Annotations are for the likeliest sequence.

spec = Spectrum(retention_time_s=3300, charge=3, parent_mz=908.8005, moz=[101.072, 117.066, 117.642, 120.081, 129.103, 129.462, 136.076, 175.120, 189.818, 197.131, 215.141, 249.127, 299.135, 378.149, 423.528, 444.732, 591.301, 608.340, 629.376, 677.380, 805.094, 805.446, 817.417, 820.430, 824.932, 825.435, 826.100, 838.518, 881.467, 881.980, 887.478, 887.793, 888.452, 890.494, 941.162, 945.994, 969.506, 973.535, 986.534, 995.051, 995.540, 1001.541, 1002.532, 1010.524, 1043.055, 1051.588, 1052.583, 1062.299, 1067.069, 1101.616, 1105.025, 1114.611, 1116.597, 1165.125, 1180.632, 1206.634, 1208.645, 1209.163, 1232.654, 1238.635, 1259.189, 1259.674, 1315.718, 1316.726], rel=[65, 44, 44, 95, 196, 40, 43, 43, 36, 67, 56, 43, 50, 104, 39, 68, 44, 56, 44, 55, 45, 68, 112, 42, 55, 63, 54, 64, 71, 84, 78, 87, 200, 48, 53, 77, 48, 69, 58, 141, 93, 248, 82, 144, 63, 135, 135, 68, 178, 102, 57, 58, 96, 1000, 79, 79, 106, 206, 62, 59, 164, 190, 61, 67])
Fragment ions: 1165.125 (y20 2+) | 1067.069 (y18 2+) | 1010.524 (y17 2+) | 378.149 (b3-H2O) | 1116.597 (y19 2+) | 120.081 (Imm-F) | 945.994 (y16 2+) | 881.467 (y15 2+) | 825.435 (y14 2+ isotope) | 1238.635 (y21 2+) | 1114.611 (y9-NH3) | 824.932 (y14 2+) | 826.100 (y21 3+) | 175.120 (y1) | 249.127 (b2)
What it could be:
#1 FTM[Oxidation]PVLEELGFSPERIIMSLENR: 0.90
Calculated monoisotopic mass: 2723.3663 Da | Precursor error: +4.9 ppm | Precursor neutral mass: 2723.380 Da

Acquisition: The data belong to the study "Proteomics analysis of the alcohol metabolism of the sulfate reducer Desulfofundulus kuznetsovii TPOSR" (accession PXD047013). The sample was taken from Desulfofundulus sp. TPOSR. The digest was prepared with trypsin. Instrument: Orbitrap Exploris 480 (fragmentation by HCD).